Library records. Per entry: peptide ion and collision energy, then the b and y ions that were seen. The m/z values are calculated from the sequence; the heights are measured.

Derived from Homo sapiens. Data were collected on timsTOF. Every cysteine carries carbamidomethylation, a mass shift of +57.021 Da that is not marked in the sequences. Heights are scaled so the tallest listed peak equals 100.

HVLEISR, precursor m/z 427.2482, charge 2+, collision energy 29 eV
[237.135,23] b2; [350.219,16] b3; [375.235,36] y3; [479.261,17] b4; [504.278,29] y4;
[592.345,15] b5; [617.362,100] y5; [679.377,19] b6; [716.430,68] y6

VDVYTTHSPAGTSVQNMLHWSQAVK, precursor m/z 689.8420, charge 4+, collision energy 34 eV
[215.103,100] b2; [314.171,89] b3; [317.218,59] y3; [428.227,69] y7(2+); [445.277,72] y4;
[477.234,60] b4; [532.309,40] y5; [607.311,72] y10(2+); [718.388,54] y6; [764.390,83] y13(2+);
[855.447,19] y7; [894.915,53] b17(2+); [903.421,35] b8; [927.470,66] y17(2+); [968.531,73] y8;
[970.986,49] y18(2+); [1000.473,9] b9; [1099.572,37] y9; [1341.673,67] y11

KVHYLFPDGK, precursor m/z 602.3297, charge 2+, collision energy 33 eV
[319.161,70] y3; [365.230,100] b3; [416.214,62] y4; [528.293,35] b4; [563.282,33] y5;
[641.377,59] b5; [676.366,32] y6; [788.445,81] b6; [839.430,69] y7; [976.489,21] y8;
[1000.525,78] b8; [1057.547,56] b9

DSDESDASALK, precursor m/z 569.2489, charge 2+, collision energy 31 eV
[418.266,100] y4; [489.303,43] y5; [604.330,31] y6; [691.362,50] y7; [935.432,34] y9

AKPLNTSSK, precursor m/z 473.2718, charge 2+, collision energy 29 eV
[422.225,72] y4; [536.267,66] y5; [649.352,100] y6; [746.404,89] y7; [799.431,62] b8;
[874.499,32] y8

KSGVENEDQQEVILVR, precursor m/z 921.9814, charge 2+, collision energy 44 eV
[387.271,19] y3; [500.355,76] y4; [615.310,100] b6; [728.466,34] y6; [859.379,58] b8;
[984.584,27] y8; [1099.611,79] y9

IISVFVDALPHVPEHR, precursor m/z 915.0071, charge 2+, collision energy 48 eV
[312.178,56] y2; [314.207,67] b3; [413.276,33] b4; [538.273,67] y4; [560.344,41] b5;
[637.342,53] y5; [659.413,22] b6; [774.401,22] y6; [845.477,61] b8; [871.453,100] y7;
[958.561,43] b9; [984.537,40] y8; [1170.601,70] y10; [1192.672,38] b11; [1269.670,36] y11;
[1291.741,52] b12

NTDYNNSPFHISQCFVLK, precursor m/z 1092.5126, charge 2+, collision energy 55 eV
[608.231,62] b5; [809.306,52] b7; [881.455,100] y7; [994.539,10] y8; [1375.719,27] y11;
[1518.661,50] b13

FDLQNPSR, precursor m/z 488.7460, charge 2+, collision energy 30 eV
[263.103,43] b2; [359.204,39] y3; [473.247,97] y4; [504.245,45] b4; [601.305,51] y5;
[618.288,26] b5; [714.389,100] y6; [715.341,24] b6; [829.416,55] y7

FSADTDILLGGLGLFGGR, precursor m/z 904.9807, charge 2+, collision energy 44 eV
[235.108,56] b2; [421.172,70] b4; [549.314,19] y5; [606.336,100] y6; [637.246,19] b6;
[750.330,52] b7; [776.441,64] y8; [833.463,80] y9; [863.415,31] b8; [946.547,75] y10;
[1059.631,45] y11; [1577.821,48] b16

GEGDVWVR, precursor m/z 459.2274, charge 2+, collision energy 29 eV
[244.093,33] b3; [274.187,32] y2; [359.120,12] b4; [460.267,100] y3; [559.335,40] y4;
[674.362,24] y5; [731.383,95] y6; [860.426,40] y7